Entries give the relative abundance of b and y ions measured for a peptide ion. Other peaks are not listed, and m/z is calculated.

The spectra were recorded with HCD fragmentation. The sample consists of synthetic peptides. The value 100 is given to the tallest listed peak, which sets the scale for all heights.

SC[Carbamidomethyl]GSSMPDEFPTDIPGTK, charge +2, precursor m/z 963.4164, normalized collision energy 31
    (147.11,2) "y1"
    (248.07,20) "b2"
    (248.16,4) "y2"
    (305.09,15) "b3"
    (305.18,6) "y3"
    (392.12,7) "b4"
    (402.23,100) "y4"
    (479.16,3) "b5"
    (515.32,21) "y5"
    (610.20,4) "b6"
    (630.35,4) "y6"
    (658.82,3) "y12²⁺"
    (731.39,3) "y7"
    (828.45,41) "y8"
    (975.51,14) "y9"
    (1098.39,2) "b10"
    (1104.56,7) "y10"
    (1219.58,4) "y11"
    (1316.64,55) "y12"
    (1447.68,4) "y13"
    (1534.71,3) "y14"
    (1678.76,2) "y16"

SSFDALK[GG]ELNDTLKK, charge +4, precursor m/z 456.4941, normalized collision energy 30
    (147.11,37) "y1"
    (175.07,65) "b2"
    (245.17,13) "y4²⁺"
    (275.21,31) "y2"
    (302.69,5) "y5²⁺"
    (359.71,13) "y6²⁺"
    (388.29,18) "y3"
    (401.56,9) "y9³⁺"
    (416.25,28) "y7²⁺"
    (437.17,14) "b4"
    (439.26,9) "y10³⁺"
    (462.94,8) "y11³⁺"
    (480.77,30) "y8²⁺"
    (489.34,33) "y4"
    (501.28,5) "y12³⁺"
    (508.20,17) "b5"
    (550.30,16) "y13³⁺"
    (553.28,6) "b9²⁺"
    (579.31,3) "y14³⁺"
    (601.84,100) "y9²⁺"
    (604.37,39) "y5"
    (621.29,4) "b6"
    (658.38,48) "y10²⁺"
    (693.90,66) "y11²⁺"
    (718.41,67) "y6"
    (751.41,96) "y12²⁺"
    (824.95,5) "y13²⁺"
    (831.49,31) "y7"
    (960.54,37) "y8"
    (1202.67,7) "y9"

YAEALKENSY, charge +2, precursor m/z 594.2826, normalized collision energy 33
    (182.08,35) "y1"
    (235.11,100) "b2"
    (269.11,21) "y2"
    (364.15,29) "b3"
    (383.16,3) "y3"
    (435.19,16) "b4"
    (460.23,3) "b8²⁺"
    (477.23,2) "y8²⁺"
    (512.20,3) "y4"
    (548.27,4) "b5"
    (640.29,43) "y5"
    (753.38,26) "y6"
    (805.41,5) "b7"
    (824.41,26) "y7"
    (919.45,6) "b8"
    (953.46,31) "y8"
    (1006.48,6) "b9"
    (1024.49,17) "y9"

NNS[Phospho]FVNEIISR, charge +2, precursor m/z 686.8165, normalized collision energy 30
    (175.12,16) "y1"
    (229.09,20) "b2"
    (262.15,32) "y2"
    (375.24,25) "y3"
    (396.09,10) "b3"
    (488.32,24) "y4"
    (617.36,19) "y5"
    (642.23,4) "b5"
    (731.40,100) "y6"
    (830.47,54) "y7"
    (977.54,44) "y8"
    (1144.54,15) "y9"

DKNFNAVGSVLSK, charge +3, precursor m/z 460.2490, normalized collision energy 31
    (147.11,13) "y1"
    (234.14,26) "y2"
    (244.13,9) "b2"
    (345.21,1) "y7²⁺"
    (345.66,2) "b6²⁺"
    (347.23,19) "y3"
    (358.17,4) "b3"
    (446.30,6) "y4"
    (505.24,6) "b4"
    (533.33,7) "y5"
    (590.35,100) "y6"
    (619.28,10) "b5"
    (689.42,14) "y7"
    (690.32,37) "b6"
    (760.46,3) "y8"
    (789.39,2) "b7"

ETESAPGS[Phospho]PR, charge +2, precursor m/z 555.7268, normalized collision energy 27
    (175.12,1) "y1"
    (231.10,8) "b2"
    (272.17,17) "y2"
    (297.13,13) "y5²⁺"
    (332.64,2) "y6²⁺"
    (360.14,3) "b3"
    (439.17,2) "y3"
    (447.17,2) "b4"
    (496.19,5) "y4"
    (518.21,3) "b5"
    (593.24,100) "y5"
    (664.28,14) "y6"
    (751.31,19) "y7"
    (880.36,8) "y8"

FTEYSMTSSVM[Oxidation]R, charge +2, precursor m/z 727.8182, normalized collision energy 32
    (175.12,19) "y1"
    (249.12,44) "b2"
    (322.15,7) "y2"
    (378.17,27) "b3"
    (421.22,8) "y3"
    (508.25,21) "y4"
    (541.23,6) "b4"
    (595.29,44) "y5"
    (696.33,81) "y6"
    (827.38,60) "y7"
    (914.41,100) "y8"
    (1077.47,61) "y9"
    (1206.51,37) "y10"
    (1307.56,7) "y11"